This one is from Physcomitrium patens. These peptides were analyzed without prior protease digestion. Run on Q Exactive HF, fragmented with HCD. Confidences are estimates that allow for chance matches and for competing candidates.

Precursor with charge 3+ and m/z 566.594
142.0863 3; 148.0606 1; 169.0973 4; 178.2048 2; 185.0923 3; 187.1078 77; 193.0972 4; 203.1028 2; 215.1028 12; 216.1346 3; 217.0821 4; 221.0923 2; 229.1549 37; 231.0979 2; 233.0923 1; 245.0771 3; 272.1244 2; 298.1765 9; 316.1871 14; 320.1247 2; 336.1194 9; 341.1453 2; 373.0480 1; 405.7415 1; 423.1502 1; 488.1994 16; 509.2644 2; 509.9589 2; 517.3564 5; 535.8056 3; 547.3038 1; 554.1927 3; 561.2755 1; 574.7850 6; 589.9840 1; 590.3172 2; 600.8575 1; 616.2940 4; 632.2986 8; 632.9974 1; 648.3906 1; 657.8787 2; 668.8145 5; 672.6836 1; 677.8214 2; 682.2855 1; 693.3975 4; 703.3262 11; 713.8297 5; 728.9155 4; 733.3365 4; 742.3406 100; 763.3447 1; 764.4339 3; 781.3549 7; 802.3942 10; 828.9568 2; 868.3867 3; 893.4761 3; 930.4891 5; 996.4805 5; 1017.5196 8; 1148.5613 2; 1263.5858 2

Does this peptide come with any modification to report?
No, nothing to report.

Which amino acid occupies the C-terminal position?
E (glutamate).

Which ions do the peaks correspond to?
742.3406,y14++
187.1078,a2
488.1994,y5
215.1028,b2
703.3262,y7
802.3942,y8
336.1194,internal GYD
632.2986,y12++
1017.5196,y10
574.7850,y11++
713.8297,y13++
930.4891,y9
733.3365,y14-H2O++
193.0972,internal GY-CO
616.2940,y6
169.0973,internal PA
245.0771,y2-H2O
216.1346,internal SK
221.0923,internal GY
509.2644,y10++
1148.5613,y11
272.1244,b3
1263.5858,y12
341.1453,internal PAGD
148.0606,y1

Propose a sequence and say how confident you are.
DVGYDMSKVSKPAGDE
Match probability: 99%